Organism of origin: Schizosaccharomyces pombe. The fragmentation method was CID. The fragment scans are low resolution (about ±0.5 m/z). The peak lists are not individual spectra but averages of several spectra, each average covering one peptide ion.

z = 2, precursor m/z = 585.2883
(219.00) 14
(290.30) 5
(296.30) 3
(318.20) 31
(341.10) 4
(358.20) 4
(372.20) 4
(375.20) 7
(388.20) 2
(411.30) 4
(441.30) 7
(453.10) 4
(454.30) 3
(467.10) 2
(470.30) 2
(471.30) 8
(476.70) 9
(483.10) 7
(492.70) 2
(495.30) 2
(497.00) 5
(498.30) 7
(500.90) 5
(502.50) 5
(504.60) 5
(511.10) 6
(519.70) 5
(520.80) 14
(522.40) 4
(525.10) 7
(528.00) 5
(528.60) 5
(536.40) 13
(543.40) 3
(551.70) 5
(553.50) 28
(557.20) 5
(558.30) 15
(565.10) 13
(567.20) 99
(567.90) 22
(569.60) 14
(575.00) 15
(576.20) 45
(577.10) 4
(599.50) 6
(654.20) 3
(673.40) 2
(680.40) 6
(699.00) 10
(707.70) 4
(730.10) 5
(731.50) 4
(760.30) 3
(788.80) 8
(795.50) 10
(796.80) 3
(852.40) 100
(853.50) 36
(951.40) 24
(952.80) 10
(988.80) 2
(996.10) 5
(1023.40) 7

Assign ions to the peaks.
441.30 y3 +M(+15.99)FK, 498.30 y4 +G, 795.50 y7 +PVT, 852.40 y8 +G, 951.40 y9 +V, 476.70 y9 2+, 219.00 b2 +M(+15.99)A, 318.20 b3 +V, 375.20 b4 +G, 1023.40 b10, 680.40 y6-H2O, 553.50 b6-H2O, 290.30 a3, 576.20 p-H2O 2+, 853.50 y8 isotope

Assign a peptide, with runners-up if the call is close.
M(+15.99)AVGPVTGM(+15.99)FK
Conf.: 99%

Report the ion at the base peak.
The signal at m/z 852.40 is annotated y8: the last 8 residues (GPVTGMFK), charge 1+.

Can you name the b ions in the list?
b2, b3, b4 and b10.